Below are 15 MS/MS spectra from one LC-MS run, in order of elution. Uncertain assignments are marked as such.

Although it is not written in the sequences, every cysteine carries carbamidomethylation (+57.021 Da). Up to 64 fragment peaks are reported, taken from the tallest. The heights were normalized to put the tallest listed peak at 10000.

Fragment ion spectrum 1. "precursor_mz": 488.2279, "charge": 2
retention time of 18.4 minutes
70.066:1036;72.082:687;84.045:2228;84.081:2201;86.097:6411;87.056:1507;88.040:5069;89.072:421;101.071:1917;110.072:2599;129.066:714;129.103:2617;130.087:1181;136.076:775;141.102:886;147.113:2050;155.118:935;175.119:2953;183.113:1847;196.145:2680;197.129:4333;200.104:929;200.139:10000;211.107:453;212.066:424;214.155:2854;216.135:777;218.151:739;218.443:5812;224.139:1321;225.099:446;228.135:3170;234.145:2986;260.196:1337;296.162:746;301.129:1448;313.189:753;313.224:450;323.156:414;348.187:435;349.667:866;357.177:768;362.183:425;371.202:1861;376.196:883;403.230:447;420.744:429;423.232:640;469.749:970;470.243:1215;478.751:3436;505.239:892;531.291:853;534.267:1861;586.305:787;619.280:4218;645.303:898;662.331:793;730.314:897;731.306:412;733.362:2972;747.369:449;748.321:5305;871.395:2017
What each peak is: [(84.045, "imm E-H2O"), (86.097, "imm L/I"), (87.056, "a1"), (175.119, "y1"), (200.139, "a2"), (211.107, "b2-NH3"), (228.135, "b2"), (357.177, "b3"), (376.196, "y3"), (505.239, "y4"), (619.280, "y5"), (730.314, "y6-H2O"), (748.321, "y6")]
Candidate sequences:
  NLENENSR (99%)
Theoretical neutral mass: 974.4417 Da
Bond coverage: 5 of 7
Species: Drosophila melanogaster
Probable co-eluting peptide: QLAQYHSK (2+, m/z 487.75): y1 147.113, y2 234.145, b3 313.189, y3 371.202, y4 534.267, y5 662.331, y6 733.362

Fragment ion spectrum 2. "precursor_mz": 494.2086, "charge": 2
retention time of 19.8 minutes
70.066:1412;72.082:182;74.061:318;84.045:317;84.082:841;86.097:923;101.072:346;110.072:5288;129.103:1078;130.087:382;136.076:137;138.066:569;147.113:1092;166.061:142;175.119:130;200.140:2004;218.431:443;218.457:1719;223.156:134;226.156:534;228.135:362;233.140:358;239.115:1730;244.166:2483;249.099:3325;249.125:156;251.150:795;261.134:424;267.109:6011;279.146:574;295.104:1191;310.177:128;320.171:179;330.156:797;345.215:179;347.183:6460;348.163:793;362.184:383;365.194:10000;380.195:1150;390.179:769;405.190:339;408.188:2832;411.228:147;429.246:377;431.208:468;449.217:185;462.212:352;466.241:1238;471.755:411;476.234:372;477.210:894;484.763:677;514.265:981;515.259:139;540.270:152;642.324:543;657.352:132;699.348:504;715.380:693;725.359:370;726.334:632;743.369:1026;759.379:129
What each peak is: [(74.061, "imm T"), (84.045, "imm E-H2O"), (84.082, "imm K-NH3"), (129.103, "y1-H2O"), (130.087, "y1-NH3"), (136.076, "imm Y"), (147.113, "y1"), (310.177, "y2"), (411.228, "y3"), (462.212, "prec-CH4SO++"), (540.270, "y4"), (726.334, "y6")]
Candidate sequences:
  GGM[+15.9949]DAETYK (90%)
Theoretical neutral mass: 986.4015 Da
Bond coverage: 5 of 8

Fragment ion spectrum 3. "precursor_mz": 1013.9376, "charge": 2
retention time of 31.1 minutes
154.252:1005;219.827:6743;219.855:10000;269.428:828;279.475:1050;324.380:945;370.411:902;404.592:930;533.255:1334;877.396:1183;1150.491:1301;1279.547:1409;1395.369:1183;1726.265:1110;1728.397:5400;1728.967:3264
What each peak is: [(533.255, "y4"), (877.396, "b9"), (1150.491, "b12"), (1279.547, "y11")]
Candidate sequences:
  QSTSSGTVEGESSEQEEQK (60%)

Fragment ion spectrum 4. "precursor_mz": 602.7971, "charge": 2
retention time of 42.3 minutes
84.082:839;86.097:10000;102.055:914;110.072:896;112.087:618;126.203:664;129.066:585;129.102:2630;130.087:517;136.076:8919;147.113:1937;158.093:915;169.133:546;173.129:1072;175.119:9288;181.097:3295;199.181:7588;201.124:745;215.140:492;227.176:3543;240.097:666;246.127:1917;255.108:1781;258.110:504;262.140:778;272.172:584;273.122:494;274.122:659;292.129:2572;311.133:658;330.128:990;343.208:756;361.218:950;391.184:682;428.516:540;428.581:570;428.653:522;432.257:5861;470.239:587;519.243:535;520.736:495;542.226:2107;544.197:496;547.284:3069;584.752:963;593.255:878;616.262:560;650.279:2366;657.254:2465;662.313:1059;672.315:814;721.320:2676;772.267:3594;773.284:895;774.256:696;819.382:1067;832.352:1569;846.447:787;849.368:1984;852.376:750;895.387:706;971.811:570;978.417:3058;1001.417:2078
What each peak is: [(84.082, "imm K-NH3"), (86.097, "imm L/I"), (102.055, "imm E"), (129.102, "y1-H2O"), (130.087, "y1-NH3"), (147.113, "y1"), (199.181, "a2"), (227.176, "b2"), (262.140, "y2"), (391.184, "y3"), (519.243, "y4"), (650.279, "y5"), (721.320, "y6"), (832.352, "y7-NH3"), (849.368, "y7"), (978.417, "y8")]
Candidate sequences:
  LLEQAMQEDK (99%)
Theoretical neutral mass: 1203.5805 Da
Bond coverage: 8 of 9
Species: Drosophila melanogaster

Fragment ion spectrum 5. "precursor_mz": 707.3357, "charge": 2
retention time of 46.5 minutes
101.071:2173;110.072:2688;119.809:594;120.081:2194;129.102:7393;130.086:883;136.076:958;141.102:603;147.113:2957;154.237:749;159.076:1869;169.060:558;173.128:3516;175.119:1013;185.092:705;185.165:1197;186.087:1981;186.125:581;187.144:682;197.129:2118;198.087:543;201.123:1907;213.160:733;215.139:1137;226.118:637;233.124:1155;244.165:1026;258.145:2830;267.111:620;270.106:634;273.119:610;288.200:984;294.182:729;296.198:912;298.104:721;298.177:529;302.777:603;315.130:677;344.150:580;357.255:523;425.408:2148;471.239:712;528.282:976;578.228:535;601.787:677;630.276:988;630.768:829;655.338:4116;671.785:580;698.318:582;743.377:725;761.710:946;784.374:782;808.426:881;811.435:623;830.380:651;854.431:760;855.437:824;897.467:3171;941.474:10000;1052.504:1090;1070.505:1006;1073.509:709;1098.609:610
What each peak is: [(101.071, "imm Q"), (120.081, "imm F"), (129.102, "y1-H2O"), (130.086, "y1-NH3"), (147.113, "y1"), (159.076, "b2"), (198.087, "b3-H2O"), (273.119, "internal SGQ"), (294.182, "y2"), (315.130, "internal GQE"), (471.239, "y8++"), (528.282, "y4"), (743.377, "y6"), (941.474, "y8"), (1052.504, "y9-H2O"), (1070.505, "y9")]
Candidate sequences:
  ASGQEPTSQSFFK (99%)
Theoretical neutral mass: 1412.6572 Da
Bond coverage: 7 of 12
Species: Drosophila melanogaster

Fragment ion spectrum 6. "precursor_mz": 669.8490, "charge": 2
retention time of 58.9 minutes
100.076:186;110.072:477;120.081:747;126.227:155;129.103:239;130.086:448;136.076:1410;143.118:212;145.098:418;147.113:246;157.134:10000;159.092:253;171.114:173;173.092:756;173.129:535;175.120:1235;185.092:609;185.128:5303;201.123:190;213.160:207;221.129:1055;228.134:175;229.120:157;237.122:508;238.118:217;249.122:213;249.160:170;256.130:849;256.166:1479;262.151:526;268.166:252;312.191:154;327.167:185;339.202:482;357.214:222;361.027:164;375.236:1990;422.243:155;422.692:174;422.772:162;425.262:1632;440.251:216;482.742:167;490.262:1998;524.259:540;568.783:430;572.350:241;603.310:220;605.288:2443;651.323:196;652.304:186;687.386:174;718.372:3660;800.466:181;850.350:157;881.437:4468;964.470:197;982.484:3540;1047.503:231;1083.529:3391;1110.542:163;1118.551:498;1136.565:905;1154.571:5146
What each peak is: [(136.076, "imm Y"), (145.098, "internal AT-CO"), (157.134, "a2"), (173.092, "internal AT"), (173.129, "internal LS-CO"), (175.120, "y1"), (185.128, "b2"), (201.123, "internal LS"), (229.120, "internal LD"), (256.166, "b3"), (262.151, "y2"), (339.202, "b4-H2O"), (357.214, "b4"), (375.236, "y3"), (440.251, "b5-H2O"), (482.742, "y8-H2O++"), (490.262, "y4"), (568.783, "y10-H2O++"), (603.310, "b6-H2O"), (605.288, "y5"), (718.372, "y6"), (881.437, "y7"), (964.470, "b9"), (982.484, "y8"), (1083.529, "y9"), (1136.565, "y10-H2O"), (1154.571, "y10")]
Candidate sequences:
  AIATTYLDDLSR (99%)
Theoretical neutral mass: 1337.6827 Da
Bond coverage: 10 of 11

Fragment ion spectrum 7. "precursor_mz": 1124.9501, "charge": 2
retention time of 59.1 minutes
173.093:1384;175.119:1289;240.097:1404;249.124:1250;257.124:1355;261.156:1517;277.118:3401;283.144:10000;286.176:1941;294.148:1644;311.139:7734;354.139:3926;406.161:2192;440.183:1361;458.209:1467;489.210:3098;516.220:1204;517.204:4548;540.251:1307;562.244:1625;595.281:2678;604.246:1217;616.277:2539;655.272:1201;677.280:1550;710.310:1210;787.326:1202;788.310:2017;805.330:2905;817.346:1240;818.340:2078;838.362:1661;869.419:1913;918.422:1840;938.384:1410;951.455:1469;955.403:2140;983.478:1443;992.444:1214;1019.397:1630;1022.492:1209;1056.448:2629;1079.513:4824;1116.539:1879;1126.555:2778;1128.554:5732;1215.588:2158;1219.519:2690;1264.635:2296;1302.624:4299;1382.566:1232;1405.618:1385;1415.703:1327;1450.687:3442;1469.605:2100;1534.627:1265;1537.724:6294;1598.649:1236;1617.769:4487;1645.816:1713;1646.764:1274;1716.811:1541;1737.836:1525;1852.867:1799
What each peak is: [(277.118, "y2-NH3"), (283.144, "a2"), (294.148, "y2"), (311.139, "b2"), (440.183, "y3-NH3"), (458.209, "b3"), (540.251, "y4-CH4SO"), (604.246, "y4"), (655.272, "y5-CH4SO"), (818.340, "y6-CH4SO"), (955.403, "y7-CH4SO"), (1019.397, "y7"), (1056.448, "y8-CH4SO"), (1382.566, "y10-CH4SO"), (1469.605, "y11-CH4SO"), (1598.649, "y12-CH4SO")]
Candidate sequences:
  FYFEESYYTHYDM[+15.9949]YM[+15.9949]K (90%)
Theoretical neutral mass: 2247.8805 Da
Bond coverage: 5 of 15
Species: Drosophila melanogaster
Probable co-eluting peptide: QQNYVSDISSPLIQDEGDNK (2+, m/z 1125.53): b2 257.124, y2 261.156, y5 562.244, y7 805.330, y8 918.422, y10 1128.554, y11 1215.588, y12 1302.624, y13 1415.703, y15 1617.769

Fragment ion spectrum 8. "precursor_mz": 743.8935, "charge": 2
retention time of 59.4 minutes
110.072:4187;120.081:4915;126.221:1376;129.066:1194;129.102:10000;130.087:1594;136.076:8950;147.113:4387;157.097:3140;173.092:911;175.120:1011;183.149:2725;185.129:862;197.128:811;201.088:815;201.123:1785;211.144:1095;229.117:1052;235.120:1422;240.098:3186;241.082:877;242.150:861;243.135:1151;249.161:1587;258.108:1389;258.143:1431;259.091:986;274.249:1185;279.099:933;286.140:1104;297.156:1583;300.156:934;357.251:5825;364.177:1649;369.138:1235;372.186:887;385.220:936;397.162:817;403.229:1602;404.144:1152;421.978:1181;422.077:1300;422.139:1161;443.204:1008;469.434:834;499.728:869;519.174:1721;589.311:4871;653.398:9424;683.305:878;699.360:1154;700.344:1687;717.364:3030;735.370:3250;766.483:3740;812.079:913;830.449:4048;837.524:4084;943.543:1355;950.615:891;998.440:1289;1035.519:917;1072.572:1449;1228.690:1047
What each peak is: [(129.102, "y1-H2O"), (130.087, "y1-NH3"), (136.076, "imm Y"), (147.113, "y1"), (241.082, "b2-H2O"), (259.091, "b2"), (297.156, "internal PAQ"), (300.156, "internal DLA"), (357.251, "y3"), (404.144, "b3-H2O"), (519.174, "b4-H2O"), (653.398, "y6"), (735.370, "prec-NH3++"), (766.483, "y7"), (837.524, "y8"), (950.615, "y9"), (1228.690, "y11")]
Candidate sequences:
  EEYDLALPAQPLK (99%)
Theoretical neutral mass: 1485.7715 Da
Bond coverage: 7 of 12
Species: Drosophila melanogaster

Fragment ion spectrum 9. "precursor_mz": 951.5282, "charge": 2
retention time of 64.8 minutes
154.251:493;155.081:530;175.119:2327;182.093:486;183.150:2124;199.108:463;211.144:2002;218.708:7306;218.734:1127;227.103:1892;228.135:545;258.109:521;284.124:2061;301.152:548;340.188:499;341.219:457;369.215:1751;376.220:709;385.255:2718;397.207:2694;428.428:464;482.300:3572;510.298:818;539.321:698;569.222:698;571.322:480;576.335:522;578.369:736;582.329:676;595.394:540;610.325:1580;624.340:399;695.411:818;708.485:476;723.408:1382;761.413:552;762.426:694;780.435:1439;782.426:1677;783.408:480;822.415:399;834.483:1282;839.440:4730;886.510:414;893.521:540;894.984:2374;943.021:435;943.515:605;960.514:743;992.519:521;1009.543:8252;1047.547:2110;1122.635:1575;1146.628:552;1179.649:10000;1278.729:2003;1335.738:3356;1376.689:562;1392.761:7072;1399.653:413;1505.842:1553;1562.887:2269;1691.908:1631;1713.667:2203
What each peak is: [(155.081, "internal GP"), (175.119, "y1"), (183.150, "a2"), (199.108, "internal PE-CO"), (211.144, "b2"), (227.103, "internal PE"), (228.135, "internal GLG"), (284.124, "internal PEG"), (340.188, "b3"), (341.219, "internal GIGL"), (369.215, "a4"), (385.255, "y3"), (397.207, "b4"), (482.300, "a5"), (510.298, "b5"), (571.322, "y5"), (624.340, "b7"), (695.411, "a8"), (723.408, "b8"), (762.426, "b9-H2O"), (780.435, "b9"), (782.426, "y7"), (822.415, "y8-NH3"), (839.440, "y8"), (893.521, "b10"), (894.984, "y19++"), (943.021, "prec-NH3++"), (943.515, "prec-NH3++ M+1"), (992.519, "y10-NH3"), (1009.543, "y10"), (1122.635, "y11"), (1179.649, "y12"), (1278.729, "y13"), (1335.738, "y14"), (1392.761, "y15"), (1505.842, "y16"), (1562.887, "y17"), (1691.908, "y18")]
Candidate sequences:
  LPEGLGGVGIGLGPNGEPLR (99%)
Theoretical neutral mass: 1901.0371 Da
Bond coverage: 15 of 19
Species: Drosophila melanogaster

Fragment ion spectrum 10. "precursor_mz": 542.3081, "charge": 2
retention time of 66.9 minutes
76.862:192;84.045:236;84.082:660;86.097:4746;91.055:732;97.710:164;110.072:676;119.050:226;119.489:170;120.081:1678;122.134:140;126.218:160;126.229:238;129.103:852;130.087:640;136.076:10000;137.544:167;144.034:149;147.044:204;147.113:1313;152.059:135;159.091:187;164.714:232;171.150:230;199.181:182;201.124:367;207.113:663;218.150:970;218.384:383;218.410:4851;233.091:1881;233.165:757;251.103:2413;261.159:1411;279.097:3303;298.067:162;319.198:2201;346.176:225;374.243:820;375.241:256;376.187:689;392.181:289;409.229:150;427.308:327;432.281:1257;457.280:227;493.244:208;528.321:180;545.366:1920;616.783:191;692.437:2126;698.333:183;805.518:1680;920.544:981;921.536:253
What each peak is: [(84.082, "imm K-NH3"), (86.097, "imm L/I"), (120.081, "imm F"), (129.103, "y1-H2O"), (130.087, "y1-NH3"), (136.076, "imm Y"), (147.113, "y1"), (201.124, "y2-NH3"), (218.150, "y2"), (233.165, "internal LF-CO"), (251.103, "a2"), (261.159, "internal LF"), (279.097, "b2"), (319.198, "y3"), (374.243, "internal LFL"), (376.187, "internal DLF"), (392.181, "b3"), (432.281, "y4"), (545.366, "y5"), (692.437, "y6"), (805.518, "y7"), (920.544, "y8")]
Candidate sequences:
  YDLFLLTAK (99%)
Theoretical neutral mass: 1082.6012 Da
Bond coverage: 8 of 8

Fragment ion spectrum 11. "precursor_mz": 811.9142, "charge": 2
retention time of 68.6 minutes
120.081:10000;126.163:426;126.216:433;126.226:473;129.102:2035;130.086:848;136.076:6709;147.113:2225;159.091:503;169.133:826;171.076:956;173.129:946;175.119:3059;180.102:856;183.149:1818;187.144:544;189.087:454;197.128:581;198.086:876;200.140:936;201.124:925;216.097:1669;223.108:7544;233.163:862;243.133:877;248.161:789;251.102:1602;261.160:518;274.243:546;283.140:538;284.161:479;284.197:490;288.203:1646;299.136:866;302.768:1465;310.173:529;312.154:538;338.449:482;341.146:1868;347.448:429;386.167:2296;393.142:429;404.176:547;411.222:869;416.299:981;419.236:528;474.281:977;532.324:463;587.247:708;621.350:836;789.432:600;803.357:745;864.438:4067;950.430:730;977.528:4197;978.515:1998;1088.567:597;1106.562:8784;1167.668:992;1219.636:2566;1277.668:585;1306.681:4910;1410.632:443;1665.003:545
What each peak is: [(120.081, "imm F"), (159.091, "imm W"), (171.076, "b2-H2O"), (173.129, "internal SI-CO"), (175.119, "y1"), (189.087, "b2"), (198.086, "internal SQ-H2O"), (201.124, "internal SI"), (216.097, "internal SQ"), (243.133, "internal IE"), (288.203, "y2"), (299.136, "b3-H2O"), (386.167, "b4-H2O"), (404.176, "b4"), (474.281, "y3"), (621.350, "y4"), (864.438, "y6"), (977.528, "y7"), (1088.567, "y8-H2O"), (1106.562, "y8"), (1219.636, "y9"), (1306.681, "y10")]
Candidate sequences:
  TSQSIEINEFWLR (99%)
Theoretical neutral mass: 1621.8100 Da
Bond coverage: 10 of 12

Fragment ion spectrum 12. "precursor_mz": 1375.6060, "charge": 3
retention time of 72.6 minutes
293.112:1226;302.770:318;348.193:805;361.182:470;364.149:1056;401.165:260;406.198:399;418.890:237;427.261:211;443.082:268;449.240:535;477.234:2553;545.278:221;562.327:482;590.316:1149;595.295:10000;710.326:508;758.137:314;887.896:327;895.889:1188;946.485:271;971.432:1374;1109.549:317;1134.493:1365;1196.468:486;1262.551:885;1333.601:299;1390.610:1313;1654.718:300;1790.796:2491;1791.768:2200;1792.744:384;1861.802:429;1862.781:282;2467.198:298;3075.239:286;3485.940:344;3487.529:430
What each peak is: [(293.112, "internal YE"), (348.193, "b3"), (361.182, "y3"), (364.149, "internal AYE"), (406.198, "internal YEI"), (449.240, "a4"), (477.234, "b4"), (590.316, "b5"), (595.295, "y5"), (710.326, "y6"), (946.485, "b8"), (971.432, "y8"), (1109.549, "b9"), (1134.493, "y9"), (1262.551, "y10"), (1333.601, "y11"), (1390.610, "y12")]
Candidate sequences:
  LAYEIIDQYFTDEGEQTNM[+15.9949]APSSDGAQYNFDPHADR (90%)
Theoretical neutral mass: 4123.7654 Da
Bond coverage: 13 of 35
Species: Drosophila melanogaster

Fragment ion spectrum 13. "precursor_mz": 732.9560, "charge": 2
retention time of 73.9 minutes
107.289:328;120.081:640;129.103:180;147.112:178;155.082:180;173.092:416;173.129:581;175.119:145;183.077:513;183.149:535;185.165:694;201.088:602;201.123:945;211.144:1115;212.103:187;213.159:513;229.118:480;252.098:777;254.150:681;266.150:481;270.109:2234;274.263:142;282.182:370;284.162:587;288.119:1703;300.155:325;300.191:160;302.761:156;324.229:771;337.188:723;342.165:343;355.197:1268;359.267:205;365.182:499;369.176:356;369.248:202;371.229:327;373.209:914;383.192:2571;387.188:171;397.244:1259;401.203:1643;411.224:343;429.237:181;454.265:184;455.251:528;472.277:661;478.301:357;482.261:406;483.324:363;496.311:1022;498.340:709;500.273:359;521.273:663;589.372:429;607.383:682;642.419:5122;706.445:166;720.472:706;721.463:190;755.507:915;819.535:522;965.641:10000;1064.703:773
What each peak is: [(129.103, "y1-H2O"), (147.112, "y1"), (173.092, "a2"), (173.129, "internal SL-CO"), (183.077, "b2-H2O"), (183.149, "internal PL-CO"), (185.165, "internal LV-CO"), (201.088, "b2"), (201.123, "internal SL"), (211.144, "internal PL"), (213.159, "internal LV"), (266.150, "internal PSV-H2O"), (270.109, "b3-H2O"), (282.182, "internal SLV-H2O"), (284.162, "internal PSV"), (288.119, "b3"), (300.191, "internal SLV"), (324.229, "internal PLI"), (359.267, "y3"), (369.248, "y7-H2O++"), (371.229, "internal ASLV"), (373.209, "a4"), (383.192, "b4-H2O"), (397.244, "internal SLVP"), (401.203, "b4"), (472.277, "a5"), (482.261, "b5-H2O"), (483.324, "y9++"), (496.311, "internal PSVLV"), (500.273, "b5"), (607.383, "internal PLIPSV"), (642.419, "y6"), (755.507, "y7"), (965.641, "y9"), (1064.703, "y10")]
Candidate sequences:
  EASLVPLIPSVLVK (99%)
Theoretical neutral mass: 1463.8963 Da
Bond coverage: 8 of 13
Species: Drosophila melanogaster

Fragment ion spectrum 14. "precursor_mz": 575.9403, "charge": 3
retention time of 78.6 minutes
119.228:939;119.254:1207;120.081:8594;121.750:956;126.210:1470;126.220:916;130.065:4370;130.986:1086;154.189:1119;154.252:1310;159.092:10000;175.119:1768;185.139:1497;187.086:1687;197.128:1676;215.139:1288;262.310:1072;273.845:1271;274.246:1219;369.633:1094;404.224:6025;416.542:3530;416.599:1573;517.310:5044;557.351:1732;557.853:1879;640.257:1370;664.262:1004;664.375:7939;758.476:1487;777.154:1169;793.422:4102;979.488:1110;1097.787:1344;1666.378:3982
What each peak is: [(120.081, "imm F"), (159.092, "imm W"), (175.119, "y1"), (215.139, "a2"), (404.224, "y3"), (517.310, "y4"), (664.375, "y5"), (793.422, "y6"), (979.488, "y7")]
Candidate sequences:
  EICSWAWEFLTQR (99%)
Theoretical neutral mass: 1724.7981 Da
Bond coverage: 6 of 12

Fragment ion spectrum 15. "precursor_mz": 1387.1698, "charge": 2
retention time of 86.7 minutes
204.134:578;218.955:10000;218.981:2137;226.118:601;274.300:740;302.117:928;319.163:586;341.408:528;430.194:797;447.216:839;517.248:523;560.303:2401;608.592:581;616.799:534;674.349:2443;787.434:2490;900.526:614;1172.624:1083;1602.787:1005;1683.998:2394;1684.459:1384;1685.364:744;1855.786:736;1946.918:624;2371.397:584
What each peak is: [(204.134, "y2"), (302.117, "b3-H2O"), (319.163, "y3"), (430.194, "y4-NH3"), (447.216, "y4"), (560.303, "y5"), (674.349, "y6"), (787.434, "y7"), (900.526, "y8"), (1172.624, "y11"), (1602.787, "y15"), (1855.786, "b17-H2O")]
Candidate sequences:
  TSMLTFFNQTSDDLGNTILNLQDGK (90%)
Theoretical neutral mass: 2772.3276 Da
Bond coverage: 9 of 24
Species: Drosophila melanogaster

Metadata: Sampled organism(s): Drosophila melanogaster. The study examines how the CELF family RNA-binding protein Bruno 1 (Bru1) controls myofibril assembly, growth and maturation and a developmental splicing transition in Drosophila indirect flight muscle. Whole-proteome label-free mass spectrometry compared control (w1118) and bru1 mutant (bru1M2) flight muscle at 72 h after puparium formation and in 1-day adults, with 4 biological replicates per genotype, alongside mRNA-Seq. Experimental condition: material: flight muscle. Proteins were subjected to digestion with trypsin. Precursors were fragmented using HCD; instrument: Q Exactive HF.